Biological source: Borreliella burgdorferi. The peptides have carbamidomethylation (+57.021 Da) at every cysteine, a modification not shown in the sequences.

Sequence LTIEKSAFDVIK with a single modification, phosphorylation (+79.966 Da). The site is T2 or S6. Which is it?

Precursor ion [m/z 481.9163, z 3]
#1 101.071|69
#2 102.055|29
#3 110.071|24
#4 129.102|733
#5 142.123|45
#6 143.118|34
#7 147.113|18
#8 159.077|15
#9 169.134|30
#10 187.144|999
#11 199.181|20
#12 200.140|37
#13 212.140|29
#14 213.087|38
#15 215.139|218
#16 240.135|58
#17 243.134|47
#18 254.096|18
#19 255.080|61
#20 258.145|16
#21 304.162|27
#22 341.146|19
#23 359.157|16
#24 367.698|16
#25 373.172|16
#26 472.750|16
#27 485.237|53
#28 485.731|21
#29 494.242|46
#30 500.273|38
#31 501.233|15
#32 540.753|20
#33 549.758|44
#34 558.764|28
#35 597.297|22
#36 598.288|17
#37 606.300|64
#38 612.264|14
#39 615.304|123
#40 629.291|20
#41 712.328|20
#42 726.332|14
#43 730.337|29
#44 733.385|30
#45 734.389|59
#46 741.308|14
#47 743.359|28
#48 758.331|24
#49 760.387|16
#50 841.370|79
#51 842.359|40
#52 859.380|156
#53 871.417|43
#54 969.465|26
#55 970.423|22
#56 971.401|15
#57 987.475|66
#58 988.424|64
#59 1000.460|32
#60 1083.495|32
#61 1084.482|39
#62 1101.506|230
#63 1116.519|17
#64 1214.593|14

The modification is assigned to S6: LTIEKS[Phospho]AFDVIK. The ion evidence from b(2) at 215.139, y(10)(2+) at 615.304 and y(7) at 859.380 matches a modified S6 and not a modification on T2.

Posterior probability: 0.99
Annotation: 102.055 (immonium E) | 129.102 (y(1)-H2O) | 147.113 (y(1)) | 187.144 (a(2)) | 215.139 (b(2)) | 240.135 (int(EK-H2O)) | 243.134 (int(IE)) | 258.145 (int(EK)) | 485.237 (y(8)-H2O(2+)) | 485.731 (b(8)(2+)) | 494.242 (y(8)(2+)) | 549.758 (y(9)-H2O(2+)) | 558.764 (y(9)(2+)) | 606.300 (y(10)-H2O(2+)) | 615.304 (y(10)(2+)) | 841.370 (y(7)-H2O) | 842.359 (y(7)-NH3) | 859.380 (y(7)) | 969.465 (y(8)-H2O) | 987.475 (y(8)) | 1116.519 (y(9))